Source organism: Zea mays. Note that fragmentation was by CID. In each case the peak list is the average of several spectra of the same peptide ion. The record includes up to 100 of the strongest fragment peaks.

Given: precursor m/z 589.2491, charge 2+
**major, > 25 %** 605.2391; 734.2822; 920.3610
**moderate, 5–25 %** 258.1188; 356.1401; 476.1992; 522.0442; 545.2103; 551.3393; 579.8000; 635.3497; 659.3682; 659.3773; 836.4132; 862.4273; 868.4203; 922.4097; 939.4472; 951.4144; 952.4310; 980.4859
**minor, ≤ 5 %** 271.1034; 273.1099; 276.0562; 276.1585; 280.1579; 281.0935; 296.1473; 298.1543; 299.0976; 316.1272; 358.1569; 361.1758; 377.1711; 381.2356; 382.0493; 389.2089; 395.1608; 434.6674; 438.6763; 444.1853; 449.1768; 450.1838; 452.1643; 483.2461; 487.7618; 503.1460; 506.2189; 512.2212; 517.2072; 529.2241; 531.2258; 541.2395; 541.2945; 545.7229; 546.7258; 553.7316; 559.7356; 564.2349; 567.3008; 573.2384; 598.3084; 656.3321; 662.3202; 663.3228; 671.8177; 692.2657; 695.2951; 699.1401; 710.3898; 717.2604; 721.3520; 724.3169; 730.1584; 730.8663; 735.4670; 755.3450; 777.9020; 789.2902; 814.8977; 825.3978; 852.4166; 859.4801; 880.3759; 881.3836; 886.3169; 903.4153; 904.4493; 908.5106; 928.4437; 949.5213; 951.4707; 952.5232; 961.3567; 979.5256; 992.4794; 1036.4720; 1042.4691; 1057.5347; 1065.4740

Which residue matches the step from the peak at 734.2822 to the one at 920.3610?
Difference 186.0788, in line with tryptophan (W) (residue mass 186.0793).

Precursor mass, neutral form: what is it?
Subtract 1.00728 from the m/z and multiply the result by 2: 1176.484 Da.

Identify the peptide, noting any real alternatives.
AWWEEDEGR
Probability: 99%

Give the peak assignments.
m/z 920.36: y7
m/z 734.28: y6
m/z 605.24: y5
m/z 476.20: y4
m/z 258.12: b2
m/z 545.21: y8-NH3(2+)
m/z 553.73: y8(2+)
m/z 452.16: y7-NH3(2+)
m/z 503.15: int. EEDE
m/z 573.24: b4
m/z 717.26: y6-NH3
m/z 361.18: y3
m/z 444.19: b3